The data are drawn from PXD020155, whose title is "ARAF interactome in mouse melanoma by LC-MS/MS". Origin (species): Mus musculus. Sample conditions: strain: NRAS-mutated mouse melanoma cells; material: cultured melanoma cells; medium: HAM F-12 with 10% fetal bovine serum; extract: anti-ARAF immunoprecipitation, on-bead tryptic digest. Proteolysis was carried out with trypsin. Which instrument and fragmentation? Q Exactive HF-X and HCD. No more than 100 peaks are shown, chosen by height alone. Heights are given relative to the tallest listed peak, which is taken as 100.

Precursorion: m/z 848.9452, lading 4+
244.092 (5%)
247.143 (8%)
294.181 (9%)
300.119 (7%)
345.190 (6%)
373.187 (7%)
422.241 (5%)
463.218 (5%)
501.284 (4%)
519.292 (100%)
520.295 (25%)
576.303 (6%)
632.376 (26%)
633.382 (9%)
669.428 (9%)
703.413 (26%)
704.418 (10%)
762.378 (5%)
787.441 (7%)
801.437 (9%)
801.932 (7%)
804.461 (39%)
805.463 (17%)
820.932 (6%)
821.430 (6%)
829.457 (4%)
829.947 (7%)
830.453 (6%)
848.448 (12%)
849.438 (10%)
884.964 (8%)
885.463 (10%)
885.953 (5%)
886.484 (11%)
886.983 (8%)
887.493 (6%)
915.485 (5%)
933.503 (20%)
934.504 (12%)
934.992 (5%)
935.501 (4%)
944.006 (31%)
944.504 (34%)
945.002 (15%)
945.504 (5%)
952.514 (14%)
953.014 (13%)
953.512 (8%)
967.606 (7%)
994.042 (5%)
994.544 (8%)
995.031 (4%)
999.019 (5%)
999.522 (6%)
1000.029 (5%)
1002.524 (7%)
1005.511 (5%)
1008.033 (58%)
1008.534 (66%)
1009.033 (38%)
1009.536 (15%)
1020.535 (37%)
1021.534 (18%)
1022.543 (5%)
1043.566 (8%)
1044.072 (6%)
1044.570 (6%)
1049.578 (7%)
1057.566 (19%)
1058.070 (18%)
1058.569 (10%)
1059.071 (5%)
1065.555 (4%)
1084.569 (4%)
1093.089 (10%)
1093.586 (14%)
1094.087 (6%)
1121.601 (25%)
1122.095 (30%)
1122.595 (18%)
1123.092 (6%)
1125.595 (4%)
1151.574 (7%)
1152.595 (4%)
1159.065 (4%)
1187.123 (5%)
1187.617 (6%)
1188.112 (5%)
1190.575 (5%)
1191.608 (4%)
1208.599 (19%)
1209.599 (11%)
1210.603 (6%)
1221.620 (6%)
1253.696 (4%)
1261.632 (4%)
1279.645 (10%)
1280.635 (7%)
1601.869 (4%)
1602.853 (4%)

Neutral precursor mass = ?
3391.752 Da. Working: subtract the proton mass 1.00728 from the m/z, then multiply by 4.

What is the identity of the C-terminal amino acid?
K = lysine.

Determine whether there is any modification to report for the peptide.
Nope.

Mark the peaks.
| m/z | ion |
|---|---|
| 294.181 | y2 +FK |
| 422.241 | y4 +GA |
| 519.292 | y5 +P |
| 632.376 | y6 +L |
| 703.413 | y7 +A |
| 804.461 | y8 +T |
| 933.503 | y9 +E |
| 1020.535 | y10 +S |
| 1151.574 | y11 +M |
| 1208.599 | y12 +G |
| 1279.645 | y13 +A |
| 247.143 | b2 +FV |
| 463.218 | b4 +SE |
| 576.303 | b5 +L |
| 762.378 | b6 +W |
| 1005.511 | b8 +KD |
| 1601.869 | b13 |
| 801.437 | b13 2+ |
| 829.947 | b14 2+ +G |
| 886.484 | b15 2+ +L |
| 944.006 | b16 2+ +D |
| 1008.033 | b17 2+ +Q |
| 1057.566 | b18 2+ +V |
| 1093.089 | b19 2+ +A |
| 1121.601 | b20 2+ +G |
| 1187.123 | b21 2+ +M |
| 787.441 | y8-NH3 |
| 915.485 | y9-H2O |
| 1002.524 | y10-H2O |
| 1190.575 | y12-H2O |
| 1261.632 | y13-H2O |
| 934.992 | b16-H2O 2+ |
| 999.019 | b17-H2O 2+ |
| 1084.569 | b19-NH3 2+ |
| 1221.620 | b22-H2O 2+ |
| 244.092 | int DQ |
| 373.187 | int PGAF |
| 520.295 | y5 13C |
| 633.382 | y6 13C |
| 704.418 | y7 13C |
| 801.932 | b13 2+ 13C |
| 805.463 | y8 13C |
| 830.453 | b14 2+ 13C |
| 886.983 | b15 2+ 13C |
| 934.504 | y9 13C |
| 935.501 | b16-H2O 2+ 13C |
| 944.504 | b16 2+ 13C |
| 945.002 | b16 2+ 13C2 |
| 945.504 | b16 2+ 13C3 |
| 999.522 | b17-H2O 2+ 13C |
| 1000.029 | b17-H2O 2+ 13C2 |
| 1008.534 | b17 2+ 13C |
| 1009.033 | b17 2+ 13C2 |
| 1009.536 | b17 2+ 13C3 |
| 1021.534 | y10 13C |
| 1022.543 | y10 13C2 |
| 1058.070 | b18 2+ 13C |
| 1058.569 | b18 2+ 13C2 |
| 1059.071 | b18 2+ 13C3 |
| 1093.586 | b19 2+ 13C |
| 1094.087 | b19 2+ 13C2 |
| 1122.095 | b20 2+ 13C |
| 1122.595 | b20 2+ 13C2 |
| 1123.092 | b20 2+ 13C3 |
| 1187.617 | b21 2+ 13C |
| 1188.112 | b21 2+ 13C2 |
| 1209.599 | y12 13C |
| 1210.603 | y12 13C2 |

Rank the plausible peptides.
FVSELWKDVDRIIGLDQVAGMSETALPGAFK
Estimated confidence: near certain
Other possibilities: nothing close

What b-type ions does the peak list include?
b2, b4, b5, b6, b8, b13, b14, b15, b16, b17, b18, b19, b20 and b21.

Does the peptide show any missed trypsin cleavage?
2; cleavage was missed after K7 and R11.

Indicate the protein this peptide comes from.
Myosin-9 (Myh9, Q8VDD5), residues 607 to 637.